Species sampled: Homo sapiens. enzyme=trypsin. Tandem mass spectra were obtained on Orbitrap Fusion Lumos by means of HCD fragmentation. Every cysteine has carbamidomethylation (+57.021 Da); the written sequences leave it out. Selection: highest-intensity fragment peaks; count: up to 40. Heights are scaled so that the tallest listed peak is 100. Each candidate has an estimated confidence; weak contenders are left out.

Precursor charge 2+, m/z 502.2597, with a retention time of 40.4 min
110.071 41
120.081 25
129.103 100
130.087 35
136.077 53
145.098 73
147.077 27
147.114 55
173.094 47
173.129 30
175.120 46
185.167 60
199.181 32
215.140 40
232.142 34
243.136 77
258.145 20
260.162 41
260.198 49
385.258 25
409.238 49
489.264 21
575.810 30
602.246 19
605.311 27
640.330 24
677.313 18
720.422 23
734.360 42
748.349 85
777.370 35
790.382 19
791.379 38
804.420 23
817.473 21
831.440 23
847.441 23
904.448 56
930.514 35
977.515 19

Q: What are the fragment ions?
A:
147.114	y1 +K
677.313	y5
748.349	y6 +A
904.448	y8 +GV
130.087	y1-NH3
129.103	a2
110.071	H immonium
120.081	F immonium

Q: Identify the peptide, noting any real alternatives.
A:
- VGVAFDHMK, 99%

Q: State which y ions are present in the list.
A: y1, y5, y6 and y8.

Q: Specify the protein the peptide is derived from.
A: Zinc phosphodiesterase ELAC protein 2 (ELAC2, Q9BQ52), residues 743 to 751.